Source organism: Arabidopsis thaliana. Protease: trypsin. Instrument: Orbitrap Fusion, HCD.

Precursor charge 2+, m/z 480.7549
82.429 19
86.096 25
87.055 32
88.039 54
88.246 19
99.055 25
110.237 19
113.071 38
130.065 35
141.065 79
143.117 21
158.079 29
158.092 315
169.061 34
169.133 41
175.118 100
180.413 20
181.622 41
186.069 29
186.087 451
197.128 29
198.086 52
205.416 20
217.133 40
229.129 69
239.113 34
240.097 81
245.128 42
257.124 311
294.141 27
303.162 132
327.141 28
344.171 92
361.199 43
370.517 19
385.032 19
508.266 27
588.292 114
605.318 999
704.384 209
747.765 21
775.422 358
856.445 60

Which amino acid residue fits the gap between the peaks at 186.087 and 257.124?
The gap comes to 71.037. The residue that fits is alanine (A), residue mass 71.037.

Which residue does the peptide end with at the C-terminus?
Residue: arginine (R).

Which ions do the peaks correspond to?
* 175.118 = y1
* 361.199 = y2
* 508.266 = y3
* 605.318 = y4
* 303.162 = y4(2+)
* 704.384 = y5
* 775.422 = y6
* 186.087 = b2
* 257.124 = b3
* 344.171 = y2-17
* 588.292 = y4-17
* 169.061 = b2-17
* 239.113 = b3-18
* 240.097 = b3-17
* 87.055 = a1
* 158.092 = a2
* 229.129 = a3
* 169.133 = int(VP-28)
* 197.128 = int(VP)
* 217.133 = int(PF-28)
* 245.128 = int(PF)

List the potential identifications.
1. NAAVPFWR (0.99)

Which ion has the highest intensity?
m/z: 605.318 | Ion: y4 | Description: the last 4 residues (PFWR), charge 1+

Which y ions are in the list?
y1, y2, y3, y4, y5 and y6.